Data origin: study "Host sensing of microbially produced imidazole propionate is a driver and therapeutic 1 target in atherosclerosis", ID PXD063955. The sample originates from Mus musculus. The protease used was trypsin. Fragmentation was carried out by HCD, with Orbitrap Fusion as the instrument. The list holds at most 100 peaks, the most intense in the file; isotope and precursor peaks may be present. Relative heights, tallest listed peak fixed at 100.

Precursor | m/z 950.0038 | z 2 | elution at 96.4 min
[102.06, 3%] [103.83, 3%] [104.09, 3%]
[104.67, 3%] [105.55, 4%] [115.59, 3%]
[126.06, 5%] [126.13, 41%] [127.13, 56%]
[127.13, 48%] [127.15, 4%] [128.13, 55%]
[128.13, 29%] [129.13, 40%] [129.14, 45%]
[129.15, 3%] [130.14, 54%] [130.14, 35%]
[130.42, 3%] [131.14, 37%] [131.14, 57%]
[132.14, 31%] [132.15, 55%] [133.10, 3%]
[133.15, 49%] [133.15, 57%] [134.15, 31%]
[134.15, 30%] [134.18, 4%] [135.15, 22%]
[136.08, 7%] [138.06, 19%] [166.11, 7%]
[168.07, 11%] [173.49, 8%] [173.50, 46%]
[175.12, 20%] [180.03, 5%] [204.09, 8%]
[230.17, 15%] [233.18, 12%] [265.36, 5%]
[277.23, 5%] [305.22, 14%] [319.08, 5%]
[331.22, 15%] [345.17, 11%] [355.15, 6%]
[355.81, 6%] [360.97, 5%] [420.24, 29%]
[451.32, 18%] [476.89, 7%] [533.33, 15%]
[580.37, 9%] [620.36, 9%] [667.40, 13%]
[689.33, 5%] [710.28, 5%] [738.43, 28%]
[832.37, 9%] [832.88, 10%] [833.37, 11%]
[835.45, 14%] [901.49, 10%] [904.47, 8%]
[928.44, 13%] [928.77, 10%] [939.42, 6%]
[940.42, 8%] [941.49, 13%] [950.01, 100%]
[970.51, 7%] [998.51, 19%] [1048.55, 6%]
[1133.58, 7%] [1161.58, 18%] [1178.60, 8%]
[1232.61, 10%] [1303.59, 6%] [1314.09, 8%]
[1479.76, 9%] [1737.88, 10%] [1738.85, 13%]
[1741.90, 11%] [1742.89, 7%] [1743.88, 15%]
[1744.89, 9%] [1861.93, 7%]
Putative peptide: [TMTpro]-DISTNYYASQ[Deamidated]K[TMTpro] - secure, 99%
PTMs: a TMTpro tag on the N-terminus, deamidation on Q10 and a TMTpro tag on K11
Chemical formula: C72[13C]14H133N15[15N]4O28
Mass error: +0.6 ppm
Intensity explained: 72%
Backbone bonds with an ion: 10 of 10
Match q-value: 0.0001
Organism: Mus musculus
Measured neutral mass: 1897.993 Da
Marked peaks: reporter at 126.13; reporter at 127.13; reporter at 127.13; reporter at 128.13; reporter at 128.13; reporter at 129.13; reporter at 129.14; reporter at 130.14; reporter at 130.14; reporter at 131.14; reporter at 131.14; reporter at 132.14; reporter at 132.15; reporter at 133.15; reporter at 133.15; reporter at 134.15; reporter at 134.15; reporter at 135.15; imm Y at 136.08; intact tag at 305.22; b1+ at 420.24; y1+ at 451.32; b2+ at 533.33; y2+ at 580.37; b3+ at 620.36; y3+ at 667.40; y4+ at 738.43; b5+ at 835.45; y5+ at 901.49; precursor-NH3++ at 941.49; precursor++ at 950.01; b6+ at 998.51; a7+ at 1133.58; b7+ at 1161.58; y7+ at 1178.60; b8+ at 1232.61; y10+ at 1479.76